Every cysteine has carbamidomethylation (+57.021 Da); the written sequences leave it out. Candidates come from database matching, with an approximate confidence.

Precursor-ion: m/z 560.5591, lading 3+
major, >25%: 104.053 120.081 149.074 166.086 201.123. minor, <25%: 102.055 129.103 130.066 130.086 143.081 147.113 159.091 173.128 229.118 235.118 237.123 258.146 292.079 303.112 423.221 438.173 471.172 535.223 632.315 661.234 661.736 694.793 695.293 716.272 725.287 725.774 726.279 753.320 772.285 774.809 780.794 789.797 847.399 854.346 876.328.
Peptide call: MCAAEAAVSDDNFEK with a sodium ion in place of a proton (+21.982 Da); the site is not settled (low, 40%)
Neutral mass: 1678.655 Da
Annotated peaks: immonium F 120.081 | immonium M 104.053 | y1-NH3 130.086 | y1 147.113 | y1-H2O 129.103 | y14++ 774.809 | immonium E 102.055 | y13++ 13C 695.293 | b2 292.079 | y13++ 694.793 | int(CAA) 303.112 | y2-NH3++ 130.066 | y2-H2O 258.146 | y7 876.328 | y3 423.221

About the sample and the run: The sample originates from Salmo salar. Experimental condition: material: blood serum. The protein sample was treated with trypsin for digestion. Tandem mass spectra were obtained on Q Exactive by means of HCD fragmentation.